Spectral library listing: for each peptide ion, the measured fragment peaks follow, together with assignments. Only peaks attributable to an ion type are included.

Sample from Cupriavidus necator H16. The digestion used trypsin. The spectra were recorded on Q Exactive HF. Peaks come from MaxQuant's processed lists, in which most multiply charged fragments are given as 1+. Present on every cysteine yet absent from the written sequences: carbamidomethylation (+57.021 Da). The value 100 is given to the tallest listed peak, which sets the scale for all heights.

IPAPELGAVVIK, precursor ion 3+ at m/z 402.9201
```text
	<102.055, 34> "Imm-E"
	<129.103, 33> "y1-H2O"
	<130.086, 44> "y1-NH3"
	<147.113, 100> "y1"
	<169.097, 33> "internal PA"
	<211.145, 21> "b2"
	<227.102, 69> "internal PE"
	<228.133, 62> "internal GAV"
	<260.197, 56> "y2"
	<282.178, 41> "b3"
	<327.202, 25> "internal GAVV"
	<341.220, 21> "internal LGAV"
	<359.266, 37> "y3"
	<379.236, 28> "b4"
	<395.193, 23> "internal PAPE"
	<458.328, 24> "y4"
	<508.279, 42> "b5"
	<586.392, 31> "y6"
```
Reliability: high

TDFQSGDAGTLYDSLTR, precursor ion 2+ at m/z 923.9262
```text
	<101.071, 11> "Imm-Q"
	<120.081, 100> "Imm-F"
	<129.066, 3> "internal AG"
	<136.076, 5> "Imm-Y"
	<158.093, 2> "y1-NH3"
	<175.119, 11> "y1"
	<188.104, 2> "internal QS-CO"
	<189.087, 8> "a2"
	<198.088, 4> "internal QS-H2O"
	<199.071, 4> "b2-H2O"
	<216.098, 4> "internal QS"
	<217.082, 29> "b2"
	<230.113, 3> "internal AGT"
	<235.108, 4> "internal DF-CO"
	<263.103, 3> "internal DF"
	<276.135, 26> "internal FQ"
	<276.167, 6> "y2"
	<346.140, 6> "b3-H2O"
	<363.166, 4> "internal FQS"
	<364.151, 9> "b3"
	<389.253, 2> "y3"
	<391.163, 2> "internal DFQ"
	<476.283, 28> "y4"
	<492.210, 3> "b4"
	<591.309, 8> "y5"
	<754.373, 15> "y6"
	<867.452, 8> "y7"
	<968.507, 5> "y8"
	<1025.526, 24> "y9"
	<1096.560, 22> "y10"
	<1268.614, 19> "y12"
	<1355.642, 37> "y13"
	<1466.665, 4> "y14-NH3"
	<1483.698, 3> "y14"
```
Reliability: high